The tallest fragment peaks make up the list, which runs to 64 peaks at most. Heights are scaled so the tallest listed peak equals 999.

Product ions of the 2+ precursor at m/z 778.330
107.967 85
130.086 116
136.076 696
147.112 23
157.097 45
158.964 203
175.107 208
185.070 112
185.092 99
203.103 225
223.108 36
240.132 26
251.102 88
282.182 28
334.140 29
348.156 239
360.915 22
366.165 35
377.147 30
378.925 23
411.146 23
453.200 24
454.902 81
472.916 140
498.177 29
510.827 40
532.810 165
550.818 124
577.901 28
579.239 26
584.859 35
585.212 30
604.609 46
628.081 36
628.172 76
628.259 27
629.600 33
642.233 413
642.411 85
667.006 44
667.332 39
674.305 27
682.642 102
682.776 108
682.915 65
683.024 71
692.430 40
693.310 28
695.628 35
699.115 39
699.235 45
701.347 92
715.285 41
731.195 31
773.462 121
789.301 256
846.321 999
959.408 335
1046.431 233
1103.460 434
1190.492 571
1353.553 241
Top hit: TTYSGSLGFGSSSC[+45.9877]R
Reliability: 90%
Assigned peaks:
107.967 85 ?
130.086 116 ?
136.076 696 Y immonium
147.112 23 ?
157.097 45 ?
158.964 203 ?
175.107 208 a(2)
185.070 112 ?
185.092 99 b(2)-H2O
203.103 225 b(2)
223.108 36 YS-CO internal
240.132 26 ?
251.102 88 YS internal
282.182 28 ?
334.140 29 ?
348.156 239 b(3)-H2O
360.915 22 ?
366.165 35 b(3)
377.147 30 ?
378.925 23 ?
411.146 23 y(3)
453.200 24 b(4)
454.902 81 ?
472.916 140 ?
498.177 29 y(4)
510.827 40 ?
532.810 165 ?
550.818 124 ?
577.901 28 ?
579.239 26 b(6)-H2O
584.859 35 ?
585.212 30 y(5)
604.609 46 ?
628.081 36 ?
628.172 76 ?
628.259 27 ?
629.600 33 ?
642.233 413 y(6)
642.411 85 ?
667.006 44 ?
667.332 39 ?
674.305 27 ?
682.642 102 ?
682.776 108 ?
682.915 65 ?
683.024 71 ?
692.430 40 ?
693.310 28 ?
695.628 35 ?
699.115 39 ?
699.235 45 ?
701.347 92 ?
715.285 41 ?
731.195 31 ?
773.462 121 ?
789.301 256 y(7)
846.321 999 y(8)
959.408 335 y(9)
1046.431 233 y(10)
1103.460 434 y(11)
1190.492 571 y(12)
1353.553 241 y(13)

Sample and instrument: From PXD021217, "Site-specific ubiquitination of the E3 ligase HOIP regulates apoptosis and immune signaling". Sample organism: Homo sapiens. Conditions of this sample: strain: HEK293T; material: cells; extract: GST-linear TUBE pulldown, in-gel tryptic digest. Proteins were cut into peptides with trypsin. The fragmentation method was HCD, and the measurements were made on Q Exactive.